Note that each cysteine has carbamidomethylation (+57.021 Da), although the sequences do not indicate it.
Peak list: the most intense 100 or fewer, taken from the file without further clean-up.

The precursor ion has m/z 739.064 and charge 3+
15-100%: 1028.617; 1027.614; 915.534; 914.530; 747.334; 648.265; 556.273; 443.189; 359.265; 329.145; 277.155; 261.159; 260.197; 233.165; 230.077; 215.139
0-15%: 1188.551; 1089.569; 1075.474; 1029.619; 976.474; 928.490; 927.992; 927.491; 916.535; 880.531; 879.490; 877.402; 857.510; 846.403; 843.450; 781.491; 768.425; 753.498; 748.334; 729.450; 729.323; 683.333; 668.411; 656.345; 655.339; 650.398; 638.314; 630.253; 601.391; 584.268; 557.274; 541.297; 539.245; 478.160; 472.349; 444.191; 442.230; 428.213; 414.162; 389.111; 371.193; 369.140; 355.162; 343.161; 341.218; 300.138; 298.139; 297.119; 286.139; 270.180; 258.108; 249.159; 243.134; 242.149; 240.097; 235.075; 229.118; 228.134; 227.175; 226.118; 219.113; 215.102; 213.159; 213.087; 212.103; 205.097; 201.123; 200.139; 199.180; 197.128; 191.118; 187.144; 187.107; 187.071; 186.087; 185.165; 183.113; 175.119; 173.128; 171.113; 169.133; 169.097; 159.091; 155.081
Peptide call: GDSM[+15.9949]AGLVVDNLIGQQEIVIK, very high
Formula: C95H163N25O33S; Calculated mass: 2214.1566 Da; Explained intensity: 48%; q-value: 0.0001; Measured neutral mass: 2214.170 Da; Stretches of unproven order: G1-A5, G6-L7, D10-N11, I20-K21
Peaks accounted for:
914.530  y8
915.534  y8 13C
1027.614  y9
1028.617  y9 13C
359.265  y3
747.334  b8
260.197  y2
648.265  b7
329.145  VDN internal
443.189  GQQE internal
472.349  y4
343.161  DNL internal
916.535  y8 13C2
729.450  y6
729.323  b8-H2O
601.391  y5
371.193  QEI internal
341.218  NLI internal
242.149  AGL internal
846.403  b9
442.230  VDNL internal
1075.474  b11
630.253  b7-H2O
857.510  y7
478.160  b5
414.162  b5-CH4SO
1188.551  b12
270.180  GLV internal
584.268  b7-CH4SO
389.111  b4-H2O
748.334  b8 13C
428.213  VVDN internal
444.191  GQQE internal 13C
683.333  b8-CH4SO
1029.619  y9 13C2

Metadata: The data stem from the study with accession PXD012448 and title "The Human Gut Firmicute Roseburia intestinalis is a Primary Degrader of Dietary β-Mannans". Species of origin: Roseburia intestinalis L1-82. The study asks how the gut Firmicute Roseburia intestinalis degrades dietary β-mannans. Cultures grown on YCFA with glucose or acetylated galactoglucomannan (AcGGM) as sole carbon source were compared by label-free proteomics of gel-fractionated proteins. Recorded for this sample: strain: L1-82; genome: PRJNA30005; medium: YCFA with 0.5% glucose; time: mid-exponential phase. Protease used: trypsin. Spectra from Q Exactive, fragmentation method HCD.